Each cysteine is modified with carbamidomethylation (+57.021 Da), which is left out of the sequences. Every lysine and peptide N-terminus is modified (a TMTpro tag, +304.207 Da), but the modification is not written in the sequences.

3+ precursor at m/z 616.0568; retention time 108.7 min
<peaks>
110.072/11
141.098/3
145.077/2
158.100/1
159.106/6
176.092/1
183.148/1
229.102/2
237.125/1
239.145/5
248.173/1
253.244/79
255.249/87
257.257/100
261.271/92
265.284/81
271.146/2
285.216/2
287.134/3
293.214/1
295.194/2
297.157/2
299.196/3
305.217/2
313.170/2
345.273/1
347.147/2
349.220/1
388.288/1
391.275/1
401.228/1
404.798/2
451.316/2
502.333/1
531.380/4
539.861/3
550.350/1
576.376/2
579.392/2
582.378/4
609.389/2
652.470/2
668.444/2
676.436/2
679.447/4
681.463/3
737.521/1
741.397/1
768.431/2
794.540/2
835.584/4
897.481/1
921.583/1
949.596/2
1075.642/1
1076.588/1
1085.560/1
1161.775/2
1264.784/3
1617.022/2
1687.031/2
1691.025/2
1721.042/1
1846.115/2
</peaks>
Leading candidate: KVIEWMK
Confidence in the match: fairly high
Runners-up: n/a
Chemical formula: C68[13C]21H147N13[15N]6O19S
Mass error: +6.4 ppm
Explained intensity: 2%
Cleavages seen: 5 of 6
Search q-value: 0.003
Measured neutral mass: 1845.149 Da
Order not fixed by the main ion series: V2-I3
Fragment matches:
  451.316 y1
  539.861 b4(2+)
  737.521 b1
  768.431 y3
  897.481 y4
  1264.784 b5

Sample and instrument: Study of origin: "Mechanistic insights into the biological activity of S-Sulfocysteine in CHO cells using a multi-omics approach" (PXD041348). Sample: Cricetulus griseus. The sample: run type: fraction series; strain: CHO-K1 GS; material: cells; extract: tryptic peptides, high pH reversed-phase fraction; fraction: fraction 4. Protease for the digest: trypsin. MS instrument: timsTOF Pro.